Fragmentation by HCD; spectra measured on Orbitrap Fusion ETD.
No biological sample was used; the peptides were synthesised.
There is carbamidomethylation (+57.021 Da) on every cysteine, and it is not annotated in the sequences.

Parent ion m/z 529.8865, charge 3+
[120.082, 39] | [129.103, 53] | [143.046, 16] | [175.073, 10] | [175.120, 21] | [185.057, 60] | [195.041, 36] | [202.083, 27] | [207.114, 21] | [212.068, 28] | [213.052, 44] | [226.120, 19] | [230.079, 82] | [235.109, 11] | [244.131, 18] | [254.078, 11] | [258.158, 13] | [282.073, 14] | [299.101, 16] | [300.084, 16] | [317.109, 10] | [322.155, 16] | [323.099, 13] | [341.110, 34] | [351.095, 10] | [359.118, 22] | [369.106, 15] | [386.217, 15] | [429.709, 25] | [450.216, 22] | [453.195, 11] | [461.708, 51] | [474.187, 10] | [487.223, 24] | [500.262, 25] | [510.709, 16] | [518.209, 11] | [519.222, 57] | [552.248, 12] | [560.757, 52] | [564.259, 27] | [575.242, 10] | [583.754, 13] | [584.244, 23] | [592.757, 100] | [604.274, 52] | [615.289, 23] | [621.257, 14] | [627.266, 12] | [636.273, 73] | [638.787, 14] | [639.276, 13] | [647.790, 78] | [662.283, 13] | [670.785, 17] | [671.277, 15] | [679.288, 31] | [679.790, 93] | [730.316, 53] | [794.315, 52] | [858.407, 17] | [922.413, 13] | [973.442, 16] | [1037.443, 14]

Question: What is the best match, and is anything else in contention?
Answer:
1. DNSSFDKDDNQM[Oxidation]R [0.99]

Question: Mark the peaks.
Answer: imm F = 120.082 | SS internal = 175.073 | y1 = 175.120 | a2 = 202.083 | SF-CO internal = 207.114 | b2-H2O = 212.068 | b2-NH3 = 213.052 | b2 = 230.079 | SF internal = 235.109 | DK internal = 244.131 | y2-CH4SO = 258.158 | b3-H2O = 299.101 | b3-NH3 = 300.084 | b3 = 317.109 | y2 = 322.155 | y3-CH4SO = 386.217 | y7-CH4SO 2+ = 429.709 | y3 = 450.216 | y7-NH3 2+ = 453.195 | y7 2+ = 461.708 | DKDD internal = 474.187 | y8-CH4SO 2+ = 487.223 | y4-CH4SO = 500.262 | y8-NH3 2+ = 510.709 | y8 2+ = 519.222 | y9-CH4SO 2+ = 560.757 | y4 = 564.259 | y9-H2O 2+ = 583.754 | y9-NH3 2+ = 584.244 | y9 2+ = 592.757 | y10-CH4SO 2+ = 604.274 | y5-CH4SO = 615.289 | y10-H2O 2+ = 627.266 | y10 2+ = 636.273 | y11-CH4SO 2+ = 647.790 | y11-H2O 2+ = 670.785 | y11-NH3 2+ = 671.277 | y5 = 679.288 | y11 2+ = 679.790 | y6-CH4SO = 730.316 | parent 2+ = 794.315 | y7-CH4SO = 858.407 | y7 = 922.413 | y8-CH4SO = 973.442 | y8 = 1037.443